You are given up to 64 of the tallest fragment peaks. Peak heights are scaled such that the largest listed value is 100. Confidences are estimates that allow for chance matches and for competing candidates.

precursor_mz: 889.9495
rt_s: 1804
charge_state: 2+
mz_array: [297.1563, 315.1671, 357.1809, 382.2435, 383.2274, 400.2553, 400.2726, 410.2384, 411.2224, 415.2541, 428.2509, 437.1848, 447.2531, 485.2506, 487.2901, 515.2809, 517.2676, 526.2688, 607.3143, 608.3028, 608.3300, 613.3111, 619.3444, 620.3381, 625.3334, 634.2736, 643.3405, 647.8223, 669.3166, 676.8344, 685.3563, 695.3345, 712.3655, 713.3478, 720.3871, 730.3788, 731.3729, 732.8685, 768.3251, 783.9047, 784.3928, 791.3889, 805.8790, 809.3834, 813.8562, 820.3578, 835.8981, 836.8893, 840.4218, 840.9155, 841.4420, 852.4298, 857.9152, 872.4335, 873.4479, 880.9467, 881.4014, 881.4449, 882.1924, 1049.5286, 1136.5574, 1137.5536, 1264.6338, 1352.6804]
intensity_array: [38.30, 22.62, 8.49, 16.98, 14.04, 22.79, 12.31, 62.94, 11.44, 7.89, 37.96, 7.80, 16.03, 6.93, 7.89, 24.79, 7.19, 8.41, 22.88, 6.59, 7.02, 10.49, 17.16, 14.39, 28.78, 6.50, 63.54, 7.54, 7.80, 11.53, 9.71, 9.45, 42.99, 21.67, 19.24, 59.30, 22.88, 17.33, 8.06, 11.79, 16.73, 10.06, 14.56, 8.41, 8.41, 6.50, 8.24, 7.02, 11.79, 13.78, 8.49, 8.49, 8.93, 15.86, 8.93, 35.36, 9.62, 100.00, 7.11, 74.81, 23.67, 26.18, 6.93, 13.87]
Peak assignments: y5 = 447.2531, y7 = 619.3444, y8 = 720.3871, y11 = 1049.5286, y12 = 1136.5574, y13 = 1264.6338, y15 2+ = 732.8685, y17 2+ = 840.4218, b3 = 315.1671, b4 = 428.2509, b5 = 515.2809, b6 = 643.3405, b7 = 730.3788, b3-H2O = 297.1563, b4-H2O = 410.2384, b4-NH3 = 411.2224, b6-H2O = 625.3334, b7-H2O = 712.3655, b7-NH3 = 713.3478, a4 = 400.2553, a5 = 487.2901, parent-H2O 2+ = 880.9467, parent-NH3 2+ = 881.4449, y12 isotope = 1137.5536
Potential peptides: {"VNTISQSPTMTTAGSGVK": "99%"}
PTMs: none | Chemical formula: C73H127N21O28S | Theoretical neutral mass: 1777.8880 Da | Error: -2.0 ppm | Share of listed intensity explained: 65% | Bonds covered: 9 of 17 | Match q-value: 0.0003 | Taxon: Phocaeicola dorei | Neutral mass: 1777.884 Da | Order taken from the database: N2-T3, P8-M10, T12-A13, G14-K18

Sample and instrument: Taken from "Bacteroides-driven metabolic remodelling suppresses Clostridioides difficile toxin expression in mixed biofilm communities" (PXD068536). The sample was prepared from Phocaeicola dorei CL02T00C15. Recorded for this sample: strain: CL02T00C15; medium: SAB+ broth. Cleaved with trypsin. The mass spectrometer was timsTOF Pro.